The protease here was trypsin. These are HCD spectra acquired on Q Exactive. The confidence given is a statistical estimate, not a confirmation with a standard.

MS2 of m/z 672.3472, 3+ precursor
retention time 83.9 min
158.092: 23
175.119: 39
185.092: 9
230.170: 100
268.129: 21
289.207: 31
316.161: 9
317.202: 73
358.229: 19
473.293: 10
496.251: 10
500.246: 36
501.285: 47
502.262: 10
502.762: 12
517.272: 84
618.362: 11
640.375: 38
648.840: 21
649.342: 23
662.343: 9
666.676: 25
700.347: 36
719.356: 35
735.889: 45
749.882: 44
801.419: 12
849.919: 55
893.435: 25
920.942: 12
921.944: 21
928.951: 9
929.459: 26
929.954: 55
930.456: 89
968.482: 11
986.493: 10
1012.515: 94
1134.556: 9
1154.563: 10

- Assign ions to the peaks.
  175.119 is y1 +R, 517.272 is y5, 801.419 is y8 +QGV, 1012.515 is y10 +PN, 648.840 is y12++ +QR, 849.919 is y15++ +PSW[+31.9898], 317.202 is b1 +[+229.1629]-S, 501.285 is b3 +PS, 719.356 is b4 +W[+31.9898], 502.262 is b6++ +QR, 700.347 is b10++, 749.882 is b11++ +V, 158.092 is y1-NH3, 316.161 is y3-NH3, 500.246 is y5-NH3, 986.493 is b6-NH3, 289.207 is a1, 473.293 is a3, 666.676 is precursor-NH3+++, 185.092 is int. PS, 496.251 is int. PNQGV, 230.170 is whole tag, 502.762 is b6++ iso1, 649.342 is y12++ iso1

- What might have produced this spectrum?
  [+229.1629]-SPSW[+31.9898]QRPNQGVPSTGR
Match confidence: 0.90

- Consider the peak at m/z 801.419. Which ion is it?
  Peak m/z 801.419 -> y8: the last 8 residues (QGVPSTGR), charge 1+.